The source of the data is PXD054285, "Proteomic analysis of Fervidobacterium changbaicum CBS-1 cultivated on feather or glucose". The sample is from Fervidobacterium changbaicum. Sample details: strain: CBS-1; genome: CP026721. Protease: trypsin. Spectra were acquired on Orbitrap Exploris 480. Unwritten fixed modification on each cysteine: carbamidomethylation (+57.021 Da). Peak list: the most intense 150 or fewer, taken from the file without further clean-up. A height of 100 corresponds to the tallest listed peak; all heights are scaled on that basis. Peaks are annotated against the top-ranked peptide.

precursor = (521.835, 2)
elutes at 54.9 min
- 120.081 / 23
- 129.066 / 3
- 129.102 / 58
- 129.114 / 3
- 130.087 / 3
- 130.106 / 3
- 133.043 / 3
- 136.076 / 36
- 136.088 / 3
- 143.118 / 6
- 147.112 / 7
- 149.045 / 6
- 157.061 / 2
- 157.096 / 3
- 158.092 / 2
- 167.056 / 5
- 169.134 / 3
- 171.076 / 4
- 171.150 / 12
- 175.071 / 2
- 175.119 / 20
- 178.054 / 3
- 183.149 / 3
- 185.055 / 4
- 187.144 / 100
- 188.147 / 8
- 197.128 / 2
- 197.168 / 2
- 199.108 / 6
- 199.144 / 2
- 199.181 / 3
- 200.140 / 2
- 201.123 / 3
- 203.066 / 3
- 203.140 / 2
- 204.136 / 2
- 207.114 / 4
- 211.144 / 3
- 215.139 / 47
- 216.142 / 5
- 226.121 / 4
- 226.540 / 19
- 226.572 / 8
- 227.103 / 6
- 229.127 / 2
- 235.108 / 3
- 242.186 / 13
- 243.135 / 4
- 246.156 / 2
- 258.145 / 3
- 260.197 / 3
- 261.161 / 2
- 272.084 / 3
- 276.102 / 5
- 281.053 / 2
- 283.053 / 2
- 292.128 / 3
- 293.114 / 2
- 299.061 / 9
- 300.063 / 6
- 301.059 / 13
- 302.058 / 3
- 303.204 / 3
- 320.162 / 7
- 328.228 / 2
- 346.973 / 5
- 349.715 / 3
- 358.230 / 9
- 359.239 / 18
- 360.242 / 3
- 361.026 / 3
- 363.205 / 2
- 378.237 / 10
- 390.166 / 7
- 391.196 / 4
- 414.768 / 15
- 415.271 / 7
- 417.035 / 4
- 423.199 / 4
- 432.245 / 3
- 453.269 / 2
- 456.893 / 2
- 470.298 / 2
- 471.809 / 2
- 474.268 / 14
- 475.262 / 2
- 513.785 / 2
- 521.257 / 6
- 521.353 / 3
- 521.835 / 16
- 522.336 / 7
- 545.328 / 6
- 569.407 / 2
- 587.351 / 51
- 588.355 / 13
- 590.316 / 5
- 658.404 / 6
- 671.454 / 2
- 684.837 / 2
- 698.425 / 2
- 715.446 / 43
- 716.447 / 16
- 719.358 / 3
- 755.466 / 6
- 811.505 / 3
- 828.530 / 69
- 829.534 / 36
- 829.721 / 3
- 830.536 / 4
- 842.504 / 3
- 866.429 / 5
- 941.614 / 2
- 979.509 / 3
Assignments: y_1+ 175.119 | y_2+ 246.156 | y_3+ 359.239 | y_4+ 474.268 | y_5+ 587.351 | y_6+ 715.446 | y_6++ 358.230 | y_7+ 828.530 | y_7++ 414.768 | y_8+ 941.614 | b_2+ 215.139 | b_5+ 569.407 | y_1-NH3+ 158.092 | y_2-NH3+ 229.127 | y_6-NH3+ 698.425 | y_6-NH3++ 349.715 | y_7-NH3+ 811.505 | b_2-H2O+ 197.128 | a_2+ 187.144 | precursor++ 521.835 | int(LK) 242.186 | int(LKLD) 470.298 | immonium R 129.114 | a_2+ isotope 188.147 | b_2+ isotope 216.142 | y_3+ isotope 360.242 | y_7++ isotope 415.271 | precursor++ isotope 522.336 | y_5+ isotope 588.355 | y_6+ isotope 716.447 | y_7+ isotope 829.534 | y_7+ 2nd isotope 830.536
Call: TILKLDLAR
Posterior probability: 99%
Mods: none
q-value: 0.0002
From protein: ATP-dependent Clp protease ATP-binding subunit (CBS1_09275, A0ABX5QTW8)
Protein positions: 239-247
Taxon: Fervidobacterium changbaicum
Another precursor seems to contribute: DSSPLLEVGK/2 at m/z 522.78, with y_1+ 147.112 | b_2+ 203.066 | y_2+ 204.136 | y_3+ 303.204 | y_4+ 432.245 | y_5+ 545.328 | y_7+ 755.466 | y_8+ 842.504